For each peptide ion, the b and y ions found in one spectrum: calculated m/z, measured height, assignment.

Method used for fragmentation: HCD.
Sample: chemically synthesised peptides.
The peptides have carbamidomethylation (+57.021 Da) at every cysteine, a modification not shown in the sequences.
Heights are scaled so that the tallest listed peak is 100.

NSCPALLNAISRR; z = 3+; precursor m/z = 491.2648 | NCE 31
175.119   4 <y1>,
202.082   5 <b2>,
362.113   5 <b3>,
415.254   4 <y7++>,
471.796   6 <y8++>,
507.314   12 <y9++>,
555.841   100 <y10++>,
635.856   26 <y11++>,
679.372   11 <y12++>,
716.416   2 <y6>

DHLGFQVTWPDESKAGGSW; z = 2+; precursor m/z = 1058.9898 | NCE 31
205.097   6 <y1>,
253.093   100 <b2>,
292.129   6 <y2>,
366.177   47 <b3>,
423.199   27 <b4>,
477.209   4 <y5>,
570.267   29 <b5>,
605.304   14 <y6>,
692.336   16 <y7>,
698.326   43 <b6>,
797.394   37 <b7>,
821.379   15 <y8>,
884.918   5 <b16++>,
898.442   17 <b8>,
1001.476   6 <y18++>,
1033.458   80 <y10>,
1084.521   21 <b9>,
1219.538   19 <y11>,
1320.585   13 <y12>

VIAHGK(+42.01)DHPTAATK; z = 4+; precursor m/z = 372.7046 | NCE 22
147.113   3 <y1>,
211.132   1 <b4++>,
213.160   4 <b2>,
248.160   1 <y2>,
294.671   16 <y6++>,
363.201   2 <y7++>,
390.235   2 <y4>,
402.207   31 <y11+++>,
425.886   89 <y12+++>,
450.738   3 <b8++>,
463.581   100 <y13+++>,
491.282   3 <y5>,
534.278   23 <y10++>,
585.307   2 <b11++>,
588.335   6 <y6>,
602.807   10 <y11++>,
620.825   3 <b12++>,
638.326   3 <y12++>

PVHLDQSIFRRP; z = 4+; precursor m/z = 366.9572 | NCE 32
116.071   9 <y1>,
167.597   12 <b3++>,
197.128   3 <b2>,
272.172   9 <y2>,
281.653   17 <b5++>,
288.174   13 <y4++>,
334.187   45 <b3>,
344.716   12 <y5++>,
388.232   37 <y6++>,
423.567   53 <y10+++>,
452.262   100 <y7++>,
509.775   53 <y8++>,
562.298   7 <b5>,
566.317   64 <y9++>,
634.847   8 <y10++>

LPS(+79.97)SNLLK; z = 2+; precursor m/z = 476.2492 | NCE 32
147.113   18 <y1>,
211.144   4 <b2>,
260.197   8 <y2>,
373.281   2 <y3>,
419.707   100 <y7++>,
487.324   1 <y4>,
574.356   5 <y5>,
579.217   12 <b5>,
692.302   7 <b6>,
838.407   2 <y7>

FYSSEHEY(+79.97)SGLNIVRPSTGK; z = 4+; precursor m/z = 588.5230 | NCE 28
147.113   2 <y1>,
204.134   1 <y2>,
311.139   6 <b2>,
486.285   4 <y9++>,
489.267   2 <y5>,
579.949   9 <y15+++>,
614.854   2 <y12++>,
622.963   2 <y16+++>,
651.974   10 <y17+++>,
680.984   100 <y18+++>,
735.339   25 <y19+++>,
735.660   41 <b19+++>,
736.369   7 <y13++>,
744.436   8 <y7>,
800.890   2 <y14++>,
857.520   2 <y8>,
971.563   5 <y9>

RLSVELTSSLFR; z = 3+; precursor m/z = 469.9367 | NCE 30
175.119   14 <y1>,
293.171   1 <b5++>,
322.187   12 <y2>,
357.224   9 <b3>,
400.237   7 <b7++>,
435.271   15 <y3>,
456.293   23 <b4>,
522.303   33 <y4>,
585.336   100 <b5>,
609.336   64 <y5>,
698.420   35 <b6>,
710.383   38 <y6>,
799.467   6 <b7>,
823.467   6 <y7>

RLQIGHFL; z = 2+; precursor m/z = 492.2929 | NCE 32
132.102   3 <y1>,
279.170   26 <y2>,
284.682   2 <b5++>,
353.211   100 <b6++>,
398.251   9 <b3>,
416.229   5 <y3>,
426.746   17 <b7++>,
473.251   3 <y4>,
511.335   10 <b4>,
568.357   73 <b5>,
586.335   1 <y5>,
705.415   63 <b6>

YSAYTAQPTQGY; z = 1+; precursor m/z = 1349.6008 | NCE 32
182.081   14 <y1>,
239.103   3 <y2>,
251.103   6 <b2>,
322.140   20 <b3>,
367.161   26 <y3>,
468.209   13 <y4>,
485.203   6 <b4>,
565.262   100 <y5>,
586.251   11 <b5>,
657.288   10 <b6>,
693.320   5 <y6>,
785.346   7 <b7>

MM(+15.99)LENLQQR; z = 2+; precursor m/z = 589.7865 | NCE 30
175.119   7 <y1>,
279.083   47 <b2>,
303.178   10 <y2>,
392.167   12 <b3>,
431.236   18 <y3>,
450.749   2 <y7++>,
521.210   3 <b4>,
524.266   8 <y8++>,
544.320   10 <y4>,
635.253   2 <b5>,
658.363   31 <y5>,
748.337   2 <b6>,
787.406   45 <y6>,
900.490   100 <y7>,
1047.525   6 <y8>

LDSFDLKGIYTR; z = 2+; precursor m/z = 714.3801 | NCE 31
175.119   10 <y1>,
229.118   22 <b2>,
276.167   5 <y2>,
316.150   17 <b3>,
369.219   5 <y6++>,
425.761   8 <y7++>,
439.230   17 <y3>,
463.219   4 <b4>,
483.274   9 <y8++>,
552.314   8 <y4>,
556.809   14 <y9++>,
578.246   20 <b5>,
600.325   66 <y10++>,
609.336   100 <y5>,
657.838   33 <y11++>,
691.330   4 <b6>,
737.430   59 <y6>,
819.425   2 <b7>,
850.515   41 <y7>,
876.446   4 <b8>,
965.541   38 <y8>,
989.530   3 <b9>,
1112.610   10 <y9>,
1199.642   13 <y10>,
1314.669   5 <y11>

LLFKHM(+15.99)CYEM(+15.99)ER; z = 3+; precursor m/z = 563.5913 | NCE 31
175.119   6 <y1>,
227.175   21 <b2>,
304.162   2 <y2>,
393.720   1 <b6++>,
451.197   5 <y3>,
473.736   1 <b7++>,
525.688   6 <y7++>,
555.267   2 <b8++>,
580.240   9 <y4>,
594.218   45 <y8++>,
639.398   2 <b5>,
658.265   20 <y9++>,
731.799   100 <y10++>,
743.303   9 <y5>,
788.341   34 <y11++>,
903.333   9 <y6>,
1050.369   7 <y7>,
1187.428   5 <y8>